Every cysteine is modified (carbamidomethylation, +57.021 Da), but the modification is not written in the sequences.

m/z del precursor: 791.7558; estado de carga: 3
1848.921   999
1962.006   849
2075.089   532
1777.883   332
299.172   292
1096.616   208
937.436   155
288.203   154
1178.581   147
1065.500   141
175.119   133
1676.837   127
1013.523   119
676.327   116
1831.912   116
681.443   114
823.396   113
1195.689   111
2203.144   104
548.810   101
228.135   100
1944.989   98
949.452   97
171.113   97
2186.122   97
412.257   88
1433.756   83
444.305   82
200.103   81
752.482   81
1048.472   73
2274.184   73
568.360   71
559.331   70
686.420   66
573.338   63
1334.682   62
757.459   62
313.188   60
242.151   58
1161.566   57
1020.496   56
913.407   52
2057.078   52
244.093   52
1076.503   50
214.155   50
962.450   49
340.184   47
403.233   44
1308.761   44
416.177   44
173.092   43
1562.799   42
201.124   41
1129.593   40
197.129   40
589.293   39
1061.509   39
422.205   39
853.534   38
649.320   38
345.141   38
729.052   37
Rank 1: VAQLIATNEVLQNFSADDLRR (very high, 99%)
Formula: C102H169N31O34 | Monoisotopic mass: 2372.2448 Da | Precursor mass error: +0.3 ppm | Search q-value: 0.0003 | Protein: Tellurite resistance protein TerB (SRIMR7_20440, A0ABY3Z327) | Taxon: Streptomyces rimosus | Observed mass: 2372.246 Da
Ion assignments: y16 = 1848.92 | y17 = 1962.01 | y18 = 2075.09 | y15 = 1777.88 | b3 = 299.17 | y1 = 175.12 | y14 = 1676.84 | y19 = 2203.14 | y17-NH3 = 1944.99 | b2 = 171.11 | y19-NH3 = 2186.12 | b4 = 412.26 | y12 = 1433.76 | y3 = 444.31 | int AQ = 200.10 | y20 = 2274.18 | y4 = 559.33 | y11 = 1334.68 | int AQL = 313.19 | int QL = 242.15 | y18-H2O = 2057.08 | int NE = 244.09 | y9-NH3 = 1076.50 | int QL-CO = 214.16 | int ATNE = 416.18 | int AT = 173.09 | y13 = 1562.80 | int TNE = 345.14

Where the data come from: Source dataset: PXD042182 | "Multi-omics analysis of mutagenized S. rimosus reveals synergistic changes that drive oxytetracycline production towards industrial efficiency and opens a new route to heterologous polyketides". This one is from Streptomyces rimosus subsp. rimosus. Conditions of this sample: material: cells. Digested with trypsin. For these measurements the instrument was Q Exactive HF. Processing: isotope clusters collapsed and converted to charge 1; other peaks left as measured.